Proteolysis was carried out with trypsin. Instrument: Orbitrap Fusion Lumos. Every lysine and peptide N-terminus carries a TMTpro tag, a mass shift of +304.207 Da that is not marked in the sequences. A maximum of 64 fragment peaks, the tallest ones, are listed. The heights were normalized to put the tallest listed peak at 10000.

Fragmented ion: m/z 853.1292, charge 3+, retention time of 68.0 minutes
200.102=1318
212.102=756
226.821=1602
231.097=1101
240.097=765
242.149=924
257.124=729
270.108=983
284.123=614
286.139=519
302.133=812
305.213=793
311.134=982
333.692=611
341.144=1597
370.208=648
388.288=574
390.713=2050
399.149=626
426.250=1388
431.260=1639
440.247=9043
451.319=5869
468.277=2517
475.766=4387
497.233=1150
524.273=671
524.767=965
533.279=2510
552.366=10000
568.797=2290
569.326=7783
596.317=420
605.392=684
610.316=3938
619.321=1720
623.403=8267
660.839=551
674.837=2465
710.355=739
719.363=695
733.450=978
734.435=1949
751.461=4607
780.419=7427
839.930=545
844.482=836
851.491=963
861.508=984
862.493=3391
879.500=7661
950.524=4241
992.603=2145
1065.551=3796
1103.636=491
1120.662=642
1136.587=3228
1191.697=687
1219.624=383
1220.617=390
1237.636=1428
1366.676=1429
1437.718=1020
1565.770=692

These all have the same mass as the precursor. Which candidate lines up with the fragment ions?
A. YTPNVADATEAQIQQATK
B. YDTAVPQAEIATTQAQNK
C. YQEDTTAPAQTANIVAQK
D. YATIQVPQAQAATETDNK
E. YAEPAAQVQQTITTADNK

Candidate A: YTPNVADATEAQIQQATK.

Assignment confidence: 99%
Explained peaks: y1+ 451.319 | y2+ 552.366 | y3+ 623.403 | y4+ 751.461 | y6+ 992.603 | y7+ 1120.662 | y8+ 1191.697 | b1+ 468.277 | b2+ 569.326 | b4+ 780.419 | b6+ 950.524 | b7+ 1065.551 | b8+ 1136.587 | b9+ 1237.636 | b10+ 1366.676 | b11+ 1437.718 | b12+ 1565.770 | y3-H2O+ 605.392 | y4-H2O+ 733.450 | y4-NH3+ 734.435 | y5-H2O+ 861.508 | y5-NH3+ 862.493 | y5-H2O++ 431.260 | y7-NH3+ 1103.636 | b9-H2O+ 1219.624 | b9-NH3+ 1220.617 | internal AQ 200.102 | internal PN 212.102 | internal TE 231.097 | internal QI 242.149 | internal QQ 257.124 | internal ATE-H2O 284.123 | internal VAD 286.139 | internal ATE 302.133 | internal QIQ 370.208 | internal PNVAD 497.233 | tag ion 305.213